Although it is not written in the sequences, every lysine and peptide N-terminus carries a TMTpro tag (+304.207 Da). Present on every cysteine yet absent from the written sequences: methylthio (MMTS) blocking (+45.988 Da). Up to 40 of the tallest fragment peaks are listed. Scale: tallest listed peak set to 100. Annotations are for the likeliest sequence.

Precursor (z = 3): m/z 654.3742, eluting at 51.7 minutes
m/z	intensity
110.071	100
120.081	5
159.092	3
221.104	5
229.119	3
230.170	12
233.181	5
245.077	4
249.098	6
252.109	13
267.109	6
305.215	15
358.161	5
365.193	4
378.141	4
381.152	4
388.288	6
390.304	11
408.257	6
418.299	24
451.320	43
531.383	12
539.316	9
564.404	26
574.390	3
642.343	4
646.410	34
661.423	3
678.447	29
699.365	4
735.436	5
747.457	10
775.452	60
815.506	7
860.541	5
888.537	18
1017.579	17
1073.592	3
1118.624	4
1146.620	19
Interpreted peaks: 451.320 -> y1; 564.404 -> y2; 678.447 -> y3; 815.506 -> y4; 408.257 -> y4^2; 1073.592 -> y6; 418.299 -> b1; 531.383 -> b2; 646.410 -> b3; 775.452 -> b4; 888.537 -> b5; 1017.579 -> b6; 1146.620 -> b7; 642.343 -> b8^2; 699.365 -> b9^2; 661.423 -> y3-NH3; 390.304 -> a1; 747.457 -> a4; 860.541 -> a5; 1118.624 -> a7; 229.119 -> int. LD; 245.077 -> int. DE; 249.098 -> int. EH-H2O; 252.109 -> int. HN; 267.109 -> int. EH; 358.161 -> int. LDE; 365.193 -> int. HNI; 381.152 -> int. EHN; 110.071 -> Imm-H; 305.215 -> intact tag
Call: ILDEIEEHNIK
Conf.: confident
PTMs: only the fixed ones; Precursor error: -6.0 ppm; Source protein: Septin-2 (SEPTIN2, Q15019); Position in protein: 199-209; Species: Homo sapiens; Neutral mass: 1960.101 Da

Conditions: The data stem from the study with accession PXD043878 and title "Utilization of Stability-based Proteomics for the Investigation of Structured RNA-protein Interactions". Sample source (organism): Homo sapiens. Protease: trypsin. Instrument: Orbitrap Exploris 480 (fragmentation by HCD).